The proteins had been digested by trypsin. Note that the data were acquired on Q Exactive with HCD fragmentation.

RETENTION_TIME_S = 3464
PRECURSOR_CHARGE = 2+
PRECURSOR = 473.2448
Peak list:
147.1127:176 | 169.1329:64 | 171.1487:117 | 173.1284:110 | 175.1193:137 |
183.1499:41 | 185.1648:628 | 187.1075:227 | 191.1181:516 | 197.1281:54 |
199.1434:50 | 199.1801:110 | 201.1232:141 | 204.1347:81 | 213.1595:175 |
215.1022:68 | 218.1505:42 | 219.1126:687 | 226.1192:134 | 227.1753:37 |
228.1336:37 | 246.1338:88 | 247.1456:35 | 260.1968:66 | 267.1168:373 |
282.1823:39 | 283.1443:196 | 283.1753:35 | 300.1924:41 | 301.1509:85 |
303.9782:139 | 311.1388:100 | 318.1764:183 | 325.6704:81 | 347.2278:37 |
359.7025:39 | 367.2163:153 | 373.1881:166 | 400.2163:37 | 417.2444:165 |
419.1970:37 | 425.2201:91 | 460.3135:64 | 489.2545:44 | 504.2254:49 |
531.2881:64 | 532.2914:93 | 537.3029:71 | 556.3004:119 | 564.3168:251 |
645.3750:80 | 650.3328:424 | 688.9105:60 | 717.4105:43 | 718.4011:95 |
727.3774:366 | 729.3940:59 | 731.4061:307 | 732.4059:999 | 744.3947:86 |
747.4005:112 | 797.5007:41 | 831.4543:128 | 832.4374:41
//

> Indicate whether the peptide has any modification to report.
None to report.

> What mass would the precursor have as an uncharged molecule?
944.475 Da; that is (m/z − 1.00728) times 2.

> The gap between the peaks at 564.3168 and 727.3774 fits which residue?
The two peaks differ by 163.0606; this matches tyrosine (Y), residue mass 163.0633.

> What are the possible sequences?
1. AFYFVNGK, probability 0.99

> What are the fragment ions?
147.1127 -> y(1); 187.1075 -> y(2)-NH3; 191.1181 -> a(2); 204.1347 -> y(2); 219.1126 -> b(2); 301.1509 -> y(3)-NH3; 318.1764 -> y(3); 400.2163 -> y(4)-NH3; 417.2444 -> y(4); 564.3168 -> y(5); 727.3774 -> y(6)

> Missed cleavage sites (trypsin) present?
There are none.

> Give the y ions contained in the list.
y1, y2, y3, y4, y5 and y6.